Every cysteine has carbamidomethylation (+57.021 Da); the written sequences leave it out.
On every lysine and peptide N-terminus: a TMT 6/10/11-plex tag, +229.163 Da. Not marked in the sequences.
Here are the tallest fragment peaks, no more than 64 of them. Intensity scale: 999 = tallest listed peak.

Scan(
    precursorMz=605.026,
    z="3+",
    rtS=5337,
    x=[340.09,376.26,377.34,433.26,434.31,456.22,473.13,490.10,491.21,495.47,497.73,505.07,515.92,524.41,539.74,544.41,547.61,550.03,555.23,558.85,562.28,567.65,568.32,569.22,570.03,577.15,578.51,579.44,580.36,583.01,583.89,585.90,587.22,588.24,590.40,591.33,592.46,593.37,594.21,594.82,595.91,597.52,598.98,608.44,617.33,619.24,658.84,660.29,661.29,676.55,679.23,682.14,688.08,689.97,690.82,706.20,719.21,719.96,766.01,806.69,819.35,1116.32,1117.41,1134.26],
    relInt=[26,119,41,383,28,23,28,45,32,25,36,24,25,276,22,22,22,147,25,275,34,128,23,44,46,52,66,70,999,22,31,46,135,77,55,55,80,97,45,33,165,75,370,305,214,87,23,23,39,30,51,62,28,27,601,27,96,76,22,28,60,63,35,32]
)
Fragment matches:
580.36  y3
690.82  b11++
433.26  y2
598.98  prec-H2O+++
608.44  b10-H2O++
524.41  b8++
558.85  b9-H2O++
617.33  b10++
567.65  b9++
376.26  y1
719.21  b12++
619.24  b3
591.33  a3
377.34  y1 M+1
497.73  y8++
562.28  y3-H2O
434.31  y2 M+1
456.22  b2
Peptide: LLYSIGNGSVFGK
Est. probability: 99%
Close rivals: none found
Mods: only the fixed ones; Elemental formula: C79[13C]8H139N17[15N]2O22; Share of listed intensity explained: 65%; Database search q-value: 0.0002; Species: Mus musculus; Residues whose order the peaks leave open: L1-L2, S4-I5, G6-G8

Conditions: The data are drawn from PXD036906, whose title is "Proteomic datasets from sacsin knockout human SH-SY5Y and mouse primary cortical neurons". The biological material was derived from Mus musculus. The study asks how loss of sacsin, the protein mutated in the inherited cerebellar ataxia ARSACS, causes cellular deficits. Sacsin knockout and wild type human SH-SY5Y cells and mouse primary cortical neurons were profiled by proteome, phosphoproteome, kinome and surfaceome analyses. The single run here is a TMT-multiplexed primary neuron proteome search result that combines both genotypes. enzyme=trypsin. Precursors were fragmented using CID. MS2 resolution: low (0.5 m/z tolerance).